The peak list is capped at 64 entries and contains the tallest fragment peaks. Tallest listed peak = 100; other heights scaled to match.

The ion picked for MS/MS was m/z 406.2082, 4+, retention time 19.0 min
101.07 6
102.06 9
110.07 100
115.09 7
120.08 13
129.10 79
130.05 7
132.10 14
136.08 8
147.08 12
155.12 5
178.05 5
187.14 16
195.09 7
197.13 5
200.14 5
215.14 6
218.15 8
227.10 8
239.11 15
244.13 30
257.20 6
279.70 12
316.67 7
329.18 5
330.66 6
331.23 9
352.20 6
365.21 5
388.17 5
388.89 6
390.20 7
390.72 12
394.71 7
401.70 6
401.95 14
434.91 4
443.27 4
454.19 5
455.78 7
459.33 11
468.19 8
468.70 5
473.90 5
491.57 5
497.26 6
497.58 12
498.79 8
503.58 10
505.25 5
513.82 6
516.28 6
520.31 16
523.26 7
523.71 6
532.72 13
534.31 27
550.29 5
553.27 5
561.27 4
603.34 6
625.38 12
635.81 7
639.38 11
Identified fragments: y1 +L = 132.10; y3 +KA = 331.23; y4 +K = 459.33; y5(2+) +V = 279.70; y9(2+) = 550.29; y11(2+) +NG = 635.81; b2 +HT = 239.11; b3 +I = 352.20; b5 +NG = 523.26; b6(2+) +H = 330.66; b7(2+) +N(deam) = 388.17; b8(2+) +C(cam) = 468.19; b9(2+) +E = 532.72; b12(3+) +VKK = 473.90; b13(3+) +A = 497.58; b5-H2O = 505.25; b9-H2O(2+) = 523.71; precursor-H2O(4+) = 401.70; precursor-NH3(4+) = 401.95; internal-TIN = 329.18; imm. E = 102.06; imm. H = 110.07
Call: HTINGHN(deam)C(cam)EVKKAL
Confidence in the match: likely, 80%
Lower-ranked matches: HTIN(deam)GHNC(cam)EVKKAL - long shot, 15%
The site of the modification is ambiguous.
Protein match: Heterogeneous nuclear ribonucleoprotein A3 (HNRNPA3, P51991) | Observed mass: 1620.804 Da

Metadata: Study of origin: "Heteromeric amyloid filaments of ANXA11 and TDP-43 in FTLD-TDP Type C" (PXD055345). Sample species: Homo sapiens. The sample: material: prefrontal cortex, sarkosyl-insoluble filament extract; clinical group: FTLD-TDP type C; extract: sarkosyl-insoluble, chymotrypsin digest; fraction: 3. Proteins were cut into peptides with chymotrypsin. How were the spectra acquired? On Q Exactive Plus, using HCD.